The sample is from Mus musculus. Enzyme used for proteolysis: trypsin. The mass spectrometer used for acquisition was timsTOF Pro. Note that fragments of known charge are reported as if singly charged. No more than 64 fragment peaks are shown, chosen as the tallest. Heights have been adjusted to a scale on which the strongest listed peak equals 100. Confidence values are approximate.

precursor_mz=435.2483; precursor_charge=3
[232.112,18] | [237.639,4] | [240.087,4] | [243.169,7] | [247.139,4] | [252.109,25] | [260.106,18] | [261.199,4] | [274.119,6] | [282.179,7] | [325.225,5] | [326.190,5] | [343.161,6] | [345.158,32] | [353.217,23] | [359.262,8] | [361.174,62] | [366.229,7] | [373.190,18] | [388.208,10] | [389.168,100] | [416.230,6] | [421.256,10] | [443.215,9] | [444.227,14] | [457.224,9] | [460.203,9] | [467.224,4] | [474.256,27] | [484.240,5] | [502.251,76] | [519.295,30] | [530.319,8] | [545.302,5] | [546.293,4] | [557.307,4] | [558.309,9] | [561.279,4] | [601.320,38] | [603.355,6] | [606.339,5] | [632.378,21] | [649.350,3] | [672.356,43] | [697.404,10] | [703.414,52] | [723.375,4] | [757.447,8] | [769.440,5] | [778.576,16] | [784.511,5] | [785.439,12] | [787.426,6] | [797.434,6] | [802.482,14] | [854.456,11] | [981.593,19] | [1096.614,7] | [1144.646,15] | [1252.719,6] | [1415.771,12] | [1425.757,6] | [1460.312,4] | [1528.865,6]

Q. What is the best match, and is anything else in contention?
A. {"GGHHIVALC(+57.02)VLK": "99%"}

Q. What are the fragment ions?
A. 232.112 -> int C(+57.02)V-CO; 243.169 -> y(2)-NH3; 252.109 -> b(3); 260.106 -> int C(+57.02)V; 274.119 -> int LC(+57.02); 345.158 -> int ALC(+57.02); 359.262 -> y(3); 361.174 -> a(4); 373.190 -> int LC(+57.02)V; 388.208 -> int HHI; 389.168 -> b(4); 421.256 -> int HIVA; 444.227 -> int VALC(+57.02); 474.256 -> a(5); 484.240 -> b(5)-H2O; 502.251 -> b(5); 519.295 -> y(4); 601.320 -> b(6); 632.378 -> y(5); 672.356 -> b(7); 703.414 -> y(6); 757.447 -> a(8); 785.439 -> b(8); 802.482 -> y(7)